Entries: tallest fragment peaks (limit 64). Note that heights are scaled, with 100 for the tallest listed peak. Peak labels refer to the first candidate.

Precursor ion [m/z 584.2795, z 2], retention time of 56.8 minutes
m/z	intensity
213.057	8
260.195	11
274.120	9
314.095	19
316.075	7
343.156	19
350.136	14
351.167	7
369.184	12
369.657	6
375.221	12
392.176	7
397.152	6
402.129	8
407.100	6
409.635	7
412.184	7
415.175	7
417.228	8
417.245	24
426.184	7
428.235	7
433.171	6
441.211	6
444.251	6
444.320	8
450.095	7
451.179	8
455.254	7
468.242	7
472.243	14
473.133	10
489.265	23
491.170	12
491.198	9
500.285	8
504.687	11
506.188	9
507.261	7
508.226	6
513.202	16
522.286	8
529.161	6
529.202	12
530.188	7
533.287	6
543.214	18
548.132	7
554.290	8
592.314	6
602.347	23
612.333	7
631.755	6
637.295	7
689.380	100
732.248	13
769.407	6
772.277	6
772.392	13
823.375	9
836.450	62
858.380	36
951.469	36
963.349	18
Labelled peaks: 260.195 is y2 +LK, 375.221 is y3 +D, 489.265 is y4 +N, 602.347 is y5 +I, 689.380 is y6 +S, 836.450 is y7 +F, 951.469 is y8 +D, 472.243 is y4-NH3, 314.095 is b3-H2O, 451.179 is TDFS internal
Potential peptides:
1) DTDFSINDLK (0.99)
Chemical formula: C50H78N12O20; Share of listed intensity explained: 38%; Bond coverage: 7 of 9; Precursor neutral mass: 1166.544 Da

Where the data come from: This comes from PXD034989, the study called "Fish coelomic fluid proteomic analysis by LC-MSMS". Proteolysis: trypsin. Source instrument: timsTOF Pro.